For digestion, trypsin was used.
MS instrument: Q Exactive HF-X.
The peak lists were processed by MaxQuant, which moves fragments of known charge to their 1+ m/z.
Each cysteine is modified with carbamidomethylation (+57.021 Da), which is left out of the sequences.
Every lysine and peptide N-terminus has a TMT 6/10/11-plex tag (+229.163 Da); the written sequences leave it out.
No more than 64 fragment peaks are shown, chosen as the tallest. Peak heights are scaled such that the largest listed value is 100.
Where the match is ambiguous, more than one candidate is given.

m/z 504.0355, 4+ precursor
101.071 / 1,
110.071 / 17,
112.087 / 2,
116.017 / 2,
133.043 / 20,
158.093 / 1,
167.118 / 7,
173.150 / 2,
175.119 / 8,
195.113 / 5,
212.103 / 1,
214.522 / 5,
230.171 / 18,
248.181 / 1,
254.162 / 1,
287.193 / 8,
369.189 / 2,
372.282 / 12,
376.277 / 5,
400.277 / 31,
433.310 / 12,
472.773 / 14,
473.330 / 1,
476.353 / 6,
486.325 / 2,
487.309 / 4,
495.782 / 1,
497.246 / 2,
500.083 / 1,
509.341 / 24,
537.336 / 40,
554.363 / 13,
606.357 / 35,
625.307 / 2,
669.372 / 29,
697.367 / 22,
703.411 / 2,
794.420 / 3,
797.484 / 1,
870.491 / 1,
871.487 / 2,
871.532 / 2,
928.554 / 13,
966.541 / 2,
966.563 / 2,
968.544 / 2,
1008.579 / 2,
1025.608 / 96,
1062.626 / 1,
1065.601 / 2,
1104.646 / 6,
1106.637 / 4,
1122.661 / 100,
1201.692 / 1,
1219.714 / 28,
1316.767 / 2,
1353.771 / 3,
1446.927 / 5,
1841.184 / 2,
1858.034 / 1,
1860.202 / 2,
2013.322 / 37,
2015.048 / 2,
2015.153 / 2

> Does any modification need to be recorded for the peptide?
Negative.

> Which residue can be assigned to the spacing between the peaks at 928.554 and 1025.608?
The difference is 97.054, which corresponds to proline (P), residue mass 97.053.

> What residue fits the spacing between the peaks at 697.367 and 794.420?
Observed 97.053, residue mass 97.053, matched to proline (P).

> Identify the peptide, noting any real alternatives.
GLHCPPPPGGPGAGKR
Confidence: 99%
Lower-ranked matches: none found

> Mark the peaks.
{"H immonium": 110.071, "R-NH3 immonium": 112.087, "C(cam) immonium": 133.043, "y1-NH3": 158.093, "PP-CO internal": 167.118, "y1": 175.119, "PP internal": 195.113, "PGG internal": 212.103, "tag ion": 230.171, "b1": 287.193, "a2": 372.282, "b2": 400.277, "AGK internal": 486.325, "a3": 509.341, "b3": 537.336, "a4": 669.372, "b4": 697.367, "b5": 794.420, "y6-NH3": 797.484, "y7": 871.532, "y8": 928.554, "y9-NH3": 1008.579, "y9": 1025.608, "y10": 1122.661, "y11": 1219.714, "y12": 1316.767}

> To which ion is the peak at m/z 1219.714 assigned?
The ion y11 accounts for m/z 1219.714: the last 11 residues (PPPGGPGAGKR), charge 1+.

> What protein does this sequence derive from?
Retinoic acid receptor RXR-beta (RXRB, P28702), residues 188 to 203.